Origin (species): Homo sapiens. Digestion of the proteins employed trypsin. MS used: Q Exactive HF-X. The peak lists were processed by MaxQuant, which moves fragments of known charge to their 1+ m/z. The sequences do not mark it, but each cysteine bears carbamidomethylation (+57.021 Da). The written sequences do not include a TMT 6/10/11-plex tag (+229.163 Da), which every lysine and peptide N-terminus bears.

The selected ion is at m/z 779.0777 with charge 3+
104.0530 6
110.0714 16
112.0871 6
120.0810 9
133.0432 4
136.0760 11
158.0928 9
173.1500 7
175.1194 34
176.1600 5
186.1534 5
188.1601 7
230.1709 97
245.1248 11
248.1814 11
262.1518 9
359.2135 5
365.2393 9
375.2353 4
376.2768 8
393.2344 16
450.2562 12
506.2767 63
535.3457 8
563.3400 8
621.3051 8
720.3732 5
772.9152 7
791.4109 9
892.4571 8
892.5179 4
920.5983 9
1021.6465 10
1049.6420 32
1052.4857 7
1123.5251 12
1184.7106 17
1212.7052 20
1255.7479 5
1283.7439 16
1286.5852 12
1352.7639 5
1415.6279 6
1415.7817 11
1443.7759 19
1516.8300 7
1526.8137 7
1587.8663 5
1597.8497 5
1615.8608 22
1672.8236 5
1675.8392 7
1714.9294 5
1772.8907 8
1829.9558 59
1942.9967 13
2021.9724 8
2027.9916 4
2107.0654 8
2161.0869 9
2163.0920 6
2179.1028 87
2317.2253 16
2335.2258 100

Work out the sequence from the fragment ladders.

With a charge of 3+, the precursor at m/z 779.0777 amounts to 2334.211 Da as a neutral molecule.

y series from the C-terminal end, starting value H2O + H+ (19.018):
y1 175.1194: +156.1016 = R
y2 262.1518: +87.0324 = S
y3 375.2353: +113.0835 = L/I
y4 506.2767: +131.0414 = M
y5 621.3051: +115.0284 = D
y6 720.3732: +99.0681 = V
y7 791.4109: +71.0377 = A
y8 892.4571: +101.0462 = T
y9 1052.4857: +160.0286 = C(+57.02)
y10 1123.5251: +71.0394 = A
y11 1286.5852: +163.0601 = Y
y12 1415.6279: +129.0427 = E
y13 1772.8907: +357.2628 = K(+229.16)
y15 1942.9967: +170.1060 = tentatively A + V, or G + L/I, order unknown
From the final y ion to the whole peptide (MH+): 392.22 = Y with the terminal +229.16

b series, N-terminal residue first, counted from a proton (1.007):
b1 393.2344: +392.2271 = Y with the terminal +229.16
b2 450.2562: +57.0218 = G
b3 563.3400: +113.0838 = L/I
b4 920.5983: +357.2583 = K(+229.16)
b5 1049.6420: +129.0437 = E
b6 1212.7052: +163.0632 = Y
b7 1283.7439: +71.0387 = A
b8 1443.7759: +160.0320 = C(+57.02)
b10 1615.8608: +172.0849 = tentatively A + T, order unknown
b11 1714.9294: +99.0686 = V
b12 1829.9558: +115.0264 = D

Sequence matched: YGIKEYACTAVDMISR (theoretical mass 2334.212 Da). The masses do not tell L from I, so that choice is not read from the ladders.

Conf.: 0.99
Identified fragments: precursor 2335.23 | whole tag 230.17 | y4 506.28 | b12 1829.96 | y1 175.12 | b5 1049.64 | b10 1615.86 | b6 1212.71 | b8 1443.78 | a6 1184.71 | b7 1283.74 | b1 393.23 | y15 1943.00 | y10 1123.53 | y11 1286.59 | b2 450.26 | imm(Y) 136.08 | y2-NH3 245.12 | a8 1415.78 | a5 1021.65 | a1 365.24 | y7 791.41 | y2 262.15 | b4 920.60 | y1-NH3 158.09 | b3 563.34 | y8 892.46 | y13 1772.89 | y5 621.31 | a3 535.35 | y9 1052.49 | b9-H2O 1526.81 | b9++ 772.92 | y12 1415.63 | imm(M) 104.05 | imm(R-NH3) 112.09 | a7 1255.75 | a10 1587.87 | b11 1714.93 | y6 720.37 | b10-H2O 1597.85 | y3 375.24 | imm(C(cam)) 133.04